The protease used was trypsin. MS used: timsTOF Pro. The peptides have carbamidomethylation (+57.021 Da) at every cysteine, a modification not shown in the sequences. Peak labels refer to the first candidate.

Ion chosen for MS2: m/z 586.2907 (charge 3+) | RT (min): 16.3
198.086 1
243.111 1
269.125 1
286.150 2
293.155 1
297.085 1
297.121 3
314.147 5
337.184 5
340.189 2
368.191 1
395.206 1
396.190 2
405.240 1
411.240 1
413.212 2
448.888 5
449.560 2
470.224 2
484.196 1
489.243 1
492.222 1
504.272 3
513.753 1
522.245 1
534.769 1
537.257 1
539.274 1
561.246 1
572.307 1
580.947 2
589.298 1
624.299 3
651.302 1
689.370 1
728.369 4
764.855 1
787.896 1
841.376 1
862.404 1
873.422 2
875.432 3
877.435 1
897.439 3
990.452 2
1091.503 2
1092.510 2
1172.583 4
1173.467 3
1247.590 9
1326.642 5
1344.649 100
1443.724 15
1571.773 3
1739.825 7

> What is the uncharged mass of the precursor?
The value is 1755.850 Da, the product of (m/z − 1.00728) and 3.

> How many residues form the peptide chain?
It contains 17 residues.

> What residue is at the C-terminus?
R (arginine).

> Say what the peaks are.
504.272 y4, 728.369 y6, 875.432 y7, 990.452 y8, 1091.503 y9, 1247.590 y11, 624.299 y11(2+), 1344.649 y12, 1443.724 y13, 1571.773 y15, 243.111 b3, 314.147 b4, 413.212 b5, 537.257 y9-18(2+), 1172.583 y10-18, 1326.642 y12-18, 297.121 b4-17, 395.206 b5-18, 396.190 b5-17, 286.150 a4, 470.224 int PGVTD, 1092.510 y9 13C

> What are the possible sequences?
1. ANGAVPGVTDFSHTLDR (99%)